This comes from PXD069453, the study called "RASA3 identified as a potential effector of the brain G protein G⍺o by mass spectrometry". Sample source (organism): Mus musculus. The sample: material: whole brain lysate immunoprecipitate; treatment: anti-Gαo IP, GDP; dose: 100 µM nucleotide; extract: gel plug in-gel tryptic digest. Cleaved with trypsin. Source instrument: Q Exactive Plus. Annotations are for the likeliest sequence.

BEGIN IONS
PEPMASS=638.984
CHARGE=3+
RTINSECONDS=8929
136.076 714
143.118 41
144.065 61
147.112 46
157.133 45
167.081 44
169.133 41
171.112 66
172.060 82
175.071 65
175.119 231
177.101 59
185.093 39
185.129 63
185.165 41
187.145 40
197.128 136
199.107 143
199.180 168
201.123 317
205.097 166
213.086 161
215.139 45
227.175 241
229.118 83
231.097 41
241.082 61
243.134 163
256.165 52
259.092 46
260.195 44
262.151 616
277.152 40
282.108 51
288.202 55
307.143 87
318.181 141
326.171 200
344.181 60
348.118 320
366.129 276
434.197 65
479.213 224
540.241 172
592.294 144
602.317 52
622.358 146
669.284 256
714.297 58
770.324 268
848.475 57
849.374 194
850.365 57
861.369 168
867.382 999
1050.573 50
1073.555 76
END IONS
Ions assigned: y(1) +R (175.119), y(2) +S (262.151), y(4) +YD (540.241), y(5) +E (669.284), y(6) +T (770.324), y(7) +P (867.382), y(7)^2 (434.197), b(3) +DSY (366.129), b(4) +L (479.213), b(5) +I (592.294), y(7)-18 (849.374), b(3)-18 (348.118), a(2) (175.071), internal-PT-28 (171.112), internal-TL-28 (187.145), internal-TL-18 (197.128), internal-PT (199.107), internal-LI-28 (199.180), internal-ET-18 (213.086), internal-TL (215.139), internal-LI (227.175), internal-ET (231.097), internal-LE (243.134), internal-YL (277.152), internal-LET-18 (326.171), internal-LET (344.181), Imm-Y (136.076)
Leading candidate: DSYLILETLPTEYDSR
Confidence in the match: confident
Mods: none
Chemical formula: C85H131N19O31
Monoisotopic mass: 1913.9258 Da
Share of listed intensity explained: 72%
Cleavages seen: 9 of 15
Neutral mass: 1913.930 Da
Order taken from the database: D1-Y3, L6-L9, Y13-D14